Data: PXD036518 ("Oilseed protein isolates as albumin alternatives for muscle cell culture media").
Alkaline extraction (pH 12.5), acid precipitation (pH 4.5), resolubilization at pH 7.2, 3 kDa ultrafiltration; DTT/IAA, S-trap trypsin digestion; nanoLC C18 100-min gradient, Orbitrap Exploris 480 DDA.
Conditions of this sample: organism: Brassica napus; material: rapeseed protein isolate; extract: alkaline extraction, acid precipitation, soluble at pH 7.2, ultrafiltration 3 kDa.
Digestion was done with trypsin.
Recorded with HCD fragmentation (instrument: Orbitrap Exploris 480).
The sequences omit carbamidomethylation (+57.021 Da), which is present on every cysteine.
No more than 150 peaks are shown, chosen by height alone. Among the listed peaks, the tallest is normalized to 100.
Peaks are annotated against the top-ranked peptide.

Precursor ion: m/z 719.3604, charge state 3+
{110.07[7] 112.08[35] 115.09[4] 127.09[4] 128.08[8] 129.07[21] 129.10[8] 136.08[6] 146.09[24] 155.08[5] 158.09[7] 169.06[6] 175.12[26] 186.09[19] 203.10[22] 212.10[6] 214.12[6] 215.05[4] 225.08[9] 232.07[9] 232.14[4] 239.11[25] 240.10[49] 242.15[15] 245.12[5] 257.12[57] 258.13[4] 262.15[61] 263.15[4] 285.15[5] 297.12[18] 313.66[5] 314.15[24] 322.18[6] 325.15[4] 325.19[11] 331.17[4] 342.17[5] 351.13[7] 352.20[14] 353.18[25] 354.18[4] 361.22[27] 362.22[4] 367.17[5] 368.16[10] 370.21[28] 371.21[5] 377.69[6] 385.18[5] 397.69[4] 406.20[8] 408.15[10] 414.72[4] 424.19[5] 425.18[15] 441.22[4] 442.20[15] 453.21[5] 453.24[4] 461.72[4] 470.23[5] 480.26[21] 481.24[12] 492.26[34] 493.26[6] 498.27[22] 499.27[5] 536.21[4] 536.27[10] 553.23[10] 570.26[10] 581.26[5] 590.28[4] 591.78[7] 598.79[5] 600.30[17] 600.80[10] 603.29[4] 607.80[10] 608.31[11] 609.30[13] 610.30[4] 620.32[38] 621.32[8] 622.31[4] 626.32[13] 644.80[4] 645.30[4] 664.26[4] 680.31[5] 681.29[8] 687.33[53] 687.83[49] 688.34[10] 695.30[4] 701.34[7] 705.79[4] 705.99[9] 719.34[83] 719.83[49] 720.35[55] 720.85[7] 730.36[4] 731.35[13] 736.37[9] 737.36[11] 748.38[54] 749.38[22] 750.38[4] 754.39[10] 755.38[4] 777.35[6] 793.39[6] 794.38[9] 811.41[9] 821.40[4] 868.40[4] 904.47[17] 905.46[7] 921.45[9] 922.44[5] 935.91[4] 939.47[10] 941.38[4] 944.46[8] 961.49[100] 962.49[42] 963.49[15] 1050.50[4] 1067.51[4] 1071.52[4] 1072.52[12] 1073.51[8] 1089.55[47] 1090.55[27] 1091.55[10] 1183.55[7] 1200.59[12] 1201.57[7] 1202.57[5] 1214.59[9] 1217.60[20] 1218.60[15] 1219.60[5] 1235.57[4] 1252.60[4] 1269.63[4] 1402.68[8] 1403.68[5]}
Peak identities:
158.09 y1-NH3
175.12 y1
186.09 int QG
214.12 int GK[Formyl]
239.11 b2-H2O
240.10 b2-NH3
242.15 int QI
245.12 y2-NH3
257.12 b2
258.13 b2 13C
262.15 y2
263.15 y2 13C
285.15 int K[Formyl]Q
314.15 int QQG
342.17 int QGK[Formyl]
352.20 b3-H2O
353.18 b3-NH3
354.18 b3-NH3 13C
361.22 y3
362.22 y3 13C
370.21 b3
371.21 b3 13C
385.18 int QQQ
442.20 int QQQG
470.23 int QQGK[Formyl]
480.26 b4-H2O
492.26 y4
493.26 y4 13C
498.27 b4
499.27 b4 13C
536.27 y9-H2O 2+
600.30 y10-H2O 2+
600.80 y10-H2O 2+ 13C
603.29 y5-NH3
608.31 b5-H2O
620.32 y5
621.32 y5 13C
626.32 b5
730.36 y6-H2O
731.35 y6-NH3
736.37 b6-H2O
737.36 b6-NH3
748.38 y6
749.38 y6 13C
754.39 b6
794.38 b7-NH3
811.41 b7
904.47 y7
921.45 b8-H2O
922.44 b8-NH3
939.47 b8
944.46 y8-NH3
961.49 y8
962.49 y8 13C
963.49 y8 13C2
1050.50 b9-NH3
1072.52 y9-NH3
1073.51 y9-NH3 13C
1089.55 y9
1090.55 y9 13C
1091.55 y9 13C2
1200.59 y10-NH3
1217.60 y10
1218.60 y10 13C
1219.60 y10 13C2
1235.57 b11-NH3
1252.60 b11
1402.68 y12
1403.68 y12 13C
Candidates:
- QQIQQQGQQQGK[Formyl]QQMVSR - 90%
Modified residues: formylation on K12; Calculated monoisotopic mass: 2155.0552 Da; Mass error: +1.9 ppm; Bonds covered: 16 of 17; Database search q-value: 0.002; Precursor neutral mass: 2155.059 Da